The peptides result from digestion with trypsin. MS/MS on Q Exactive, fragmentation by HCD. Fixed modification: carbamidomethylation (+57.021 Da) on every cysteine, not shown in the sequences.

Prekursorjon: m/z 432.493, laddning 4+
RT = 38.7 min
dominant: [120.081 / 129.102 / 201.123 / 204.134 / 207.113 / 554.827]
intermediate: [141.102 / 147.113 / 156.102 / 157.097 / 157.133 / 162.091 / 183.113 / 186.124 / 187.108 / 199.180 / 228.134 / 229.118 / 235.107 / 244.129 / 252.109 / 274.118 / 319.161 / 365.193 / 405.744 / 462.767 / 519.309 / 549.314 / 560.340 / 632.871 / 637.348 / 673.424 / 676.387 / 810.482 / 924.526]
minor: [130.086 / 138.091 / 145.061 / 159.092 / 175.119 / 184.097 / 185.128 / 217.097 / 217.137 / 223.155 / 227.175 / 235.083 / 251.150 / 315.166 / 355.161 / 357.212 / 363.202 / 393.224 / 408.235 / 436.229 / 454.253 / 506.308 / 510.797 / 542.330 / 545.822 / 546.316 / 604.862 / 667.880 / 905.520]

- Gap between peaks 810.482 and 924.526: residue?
  The gap equals 114.044 and corresponds to asparagine (N), which has a residue mass of 114.043.

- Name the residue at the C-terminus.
  The residue is lysine (K).

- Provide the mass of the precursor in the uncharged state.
  It is 1725.943 Da, since (m/z − 1.00728) × 4 gives that value.

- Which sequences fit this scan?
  {"DLFSGVALNHIKLDGK": "99%"}

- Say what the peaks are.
  immonium F (120.081), y1-H2O (129.102), y1-NH3 (130.086), int. SG (145.061), y1 (147.113), int. GV (157.097), int. AL-CO (157.133), int. AL (185.128), y2-H2O (186.124), y2-NH3 (187.108), a2 (201.123), y2 (204.134), int. FS-CO (207.113), int. FS-H2O (217.097), int. HI-CO (223.155), int. LN (228.134), b2 (229.118), int. FS (235.107), int. SGV (244.129), int. HI (251.150), int. NH (252.109), int. SGVA (315.166), y3 (319.161), int. KLD (357.212), int. LNH (365.193), y7^2 (405.744), int. ALNH (436.229), y8-NH3^2 (454.253), y8^2 (462.767), y9-NH3^2 (510.797), y9^2 (519.309), y5-H2O (542.330), y10-H2O^2 (545.822), y10-NH3^2 (546.316), y10^2 (554.827), y5 (560.340), y12^2 (632.871), y13-NH3^2 (667.880), y6 (673.424), y13^2 (676.387), y7 (810.482), y8 (924.526)

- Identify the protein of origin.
  Transcription antitermination protein NusB (nusB, B6EIA0), residues 68 to 83.